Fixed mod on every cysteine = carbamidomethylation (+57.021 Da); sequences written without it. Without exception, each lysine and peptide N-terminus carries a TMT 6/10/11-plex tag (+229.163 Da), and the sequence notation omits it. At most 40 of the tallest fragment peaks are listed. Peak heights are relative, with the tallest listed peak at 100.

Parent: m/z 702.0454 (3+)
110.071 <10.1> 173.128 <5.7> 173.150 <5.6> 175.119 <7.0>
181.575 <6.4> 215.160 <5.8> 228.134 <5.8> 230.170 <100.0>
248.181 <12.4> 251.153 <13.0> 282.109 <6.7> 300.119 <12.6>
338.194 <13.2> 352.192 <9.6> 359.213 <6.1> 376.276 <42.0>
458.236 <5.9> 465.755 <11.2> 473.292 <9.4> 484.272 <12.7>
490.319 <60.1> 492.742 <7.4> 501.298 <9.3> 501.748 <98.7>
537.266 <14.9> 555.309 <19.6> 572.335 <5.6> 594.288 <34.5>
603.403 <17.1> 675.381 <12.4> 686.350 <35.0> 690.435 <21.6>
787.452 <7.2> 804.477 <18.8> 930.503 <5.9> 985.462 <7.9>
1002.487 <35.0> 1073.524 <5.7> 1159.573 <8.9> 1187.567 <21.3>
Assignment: RDAMPSDANLNSINK [almost certain]
Formula: C82[13C]8H152N24[15N]2O29S
Calculated mass: 2103.1148 Da
Precursor error: -0.2 ppm
Bond coverage: 11 of 14
Source protein: Protein phosphatase 3 catalytic subunit alpha (Ppp3ca, P63328)
Species: Mus musculus
Stretches of unproven order: R1-D2, P5-D7
Assignments: 228.13 [internal-NL]; 230.17 [cleaved tag]; 251.15 [b2^2]; 282.11 [internal-PSD-H2O]; 300.12 [internal-PSD]; 352.19 [b4^2]; 376.28 [y1]; 473.29 [y2-NH3]; 484.27 [b2-NH3]; 490.32 [y2]; 492.74 [b7-H2O^2]; 501.30 [b2]; 501.75 [b7^2]; 537.27 [b8^2]; 555.31 [b3-NH3]; 572.34 [b3]; 594.29 [b9^2]; 603.40 [y3]; 686.35 [b4-NH3]; 690.44 [y4]; 787.45 [y5-NH3]; 804.48 [y5]; 985.46 [b7-NH3]; 1002.49 [b7]; 1073.52 [b8]; 1159.57 [a9]; 1187.57 [b9]

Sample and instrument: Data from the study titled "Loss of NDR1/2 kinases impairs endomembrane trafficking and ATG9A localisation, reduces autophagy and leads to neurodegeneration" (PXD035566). The origin of the sample is Mus musculus. Sample conditions: strain: C57BL/6J background; material: hippocampus; time: postnatal day 20; extract: total proteome (phospho-enrichment flow-through), high-pH reversed-phase fraction; tmt mix: 5 control and 5 Ndr1/2 double knockout hippocampi; fraction: high-pH fraction 4. The protease here was trypsin. MS2 spectra: HCD, acquired on Orbitrap Eclipse.